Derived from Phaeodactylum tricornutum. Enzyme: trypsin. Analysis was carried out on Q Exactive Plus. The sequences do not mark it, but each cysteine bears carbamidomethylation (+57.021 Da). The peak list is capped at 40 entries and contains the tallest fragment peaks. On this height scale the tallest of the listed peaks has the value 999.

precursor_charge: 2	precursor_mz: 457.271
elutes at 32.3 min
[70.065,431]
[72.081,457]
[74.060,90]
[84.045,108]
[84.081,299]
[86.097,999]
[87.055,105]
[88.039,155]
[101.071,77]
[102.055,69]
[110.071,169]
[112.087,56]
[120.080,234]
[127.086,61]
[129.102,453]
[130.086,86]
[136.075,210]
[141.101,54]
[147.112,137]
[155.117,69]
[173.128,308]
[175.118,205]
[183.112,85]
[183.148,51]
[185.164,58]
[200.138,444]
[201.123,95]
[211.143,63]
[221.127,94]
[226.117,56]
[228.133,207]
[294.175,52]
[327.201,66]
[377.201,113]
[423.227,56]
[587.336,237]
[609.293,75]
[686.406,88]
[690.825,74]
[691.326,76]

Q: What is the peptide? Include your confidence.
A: NLVPLTEK (high)

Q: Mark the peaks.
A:
70.065,imm(P)
72.081,imm(V)
74.060,imm(T)
84.045,imm(E-H2O)
84.081,imm(K-NH3)
86.097,imm(L/I)
87.055,a1+
102.055,imm(E)
129.102,y1-H2O+
130.086,y1-NH3+
147.112,y1+
183.148,int. PL-CO
200.138,a2+
211.143,int. PL
228.133,b2+
294.175,y5++
327.201,b3+
377.201,y3+
587.336,y5+
686.406,y6+

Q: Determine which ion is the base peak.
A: m/z 86.097 is imm(L/I): the immonium ion of leucine or isoleucine.